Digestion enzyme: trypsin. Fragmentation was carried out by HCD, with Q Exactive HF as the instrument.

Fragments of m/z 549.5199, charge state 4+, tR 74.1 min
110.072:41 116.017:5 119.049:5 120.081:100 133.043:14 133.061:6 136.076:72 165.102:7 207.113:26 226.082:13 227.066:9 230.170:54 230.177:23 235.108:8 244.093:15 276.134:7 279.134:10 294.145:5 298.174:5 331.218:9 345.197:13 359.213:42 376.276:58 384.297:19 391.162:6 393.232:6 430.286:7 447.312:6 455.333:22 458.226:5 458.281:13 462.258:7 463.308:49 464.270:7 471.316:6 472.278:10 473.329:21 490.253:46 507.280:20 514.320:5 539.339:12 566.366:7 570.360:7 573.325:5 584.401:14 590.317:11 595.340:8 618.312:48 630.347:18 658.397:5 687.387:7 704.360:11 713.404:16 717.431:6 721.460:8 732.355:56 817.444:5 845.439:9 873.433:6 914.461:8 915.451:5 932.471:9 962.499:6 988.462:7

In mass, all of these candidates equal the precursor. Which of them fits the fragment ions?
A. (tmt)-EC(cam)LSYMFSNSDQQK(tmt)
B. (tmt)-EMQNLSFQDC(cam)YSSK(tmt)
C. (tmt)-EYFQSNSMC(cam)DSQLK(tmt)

Choice B, (tmt)-EMQNLSFQDC(cam)YSSK(tmt). The b and y ion matches total 2 for A, 11 for B and 3 for C.

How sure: very high, 99%
Peak assignments: 376.276 = y1, 463.308 = y2, 713.404 = y4, 873.433 = y5, 988.462 = y6, 359.213 = b1, 490.253 = b2, 618.312 = b3, 732.355 = b4, 845.439 = b5, 932.471 = b6, 914.461 = b6-H2O, 915.451 = b6-NH3, 331.218 = a1, 462.258 = a2, 590.317 = a3, 704.360 = a4, 817.444 = a5, 207.113 = internal-SF-CO, 235.108 = internal-SF, 244.093 = internal-QD, 276.134 = internal-FQ, 391.162 = internal-FQD, 120.081 = imm F, 133.043 = imm C(cam), 136.076 = imm Y, 230.170 = whole tag